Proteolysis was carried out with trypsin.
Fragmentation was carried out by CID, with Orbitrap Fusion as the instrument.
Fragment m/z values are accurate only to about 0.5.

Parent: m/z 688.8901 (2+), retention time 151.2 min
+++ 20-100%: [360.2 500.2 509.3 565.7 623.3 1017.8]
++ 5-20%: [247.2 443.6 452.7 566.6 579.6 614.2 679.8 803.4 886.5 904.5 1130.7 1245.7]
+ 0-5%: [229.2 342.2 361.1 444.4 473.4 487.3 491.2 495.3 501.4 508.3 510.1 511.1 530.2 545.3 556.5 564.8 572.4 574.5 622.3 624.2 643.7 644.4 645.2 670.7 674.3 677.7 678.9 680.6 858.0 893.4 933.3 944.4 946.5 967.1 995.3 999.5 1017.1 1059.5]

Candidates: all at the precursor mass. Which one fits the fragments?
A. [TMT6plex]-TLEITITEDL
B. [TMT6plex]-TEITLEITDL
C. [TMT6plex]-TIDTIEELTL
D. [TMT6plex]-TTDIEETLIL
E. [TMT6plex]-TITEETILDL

Candidate E: [TMT6plex]-TITEETILDL. Per candidate, the matched b and y ions number 5 for A, 4 for B, 3 for C, 1 for D and 13 for E.

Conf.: 0.99
Ion assignments:
229.2 → y2-H2O
247.2 → y2
342.2 → y3-H2O
360.2 → y3
361.1 → y3 M+1
473.4 → y4
545.3 → b3
574.5 → y5
679.8 → parent-H2O(2+)
803.4 → b5
886.5 → b6-H2O
904.5 → b6
999.5 → b7-H2O
1130.7 → b8
1245.7 → b9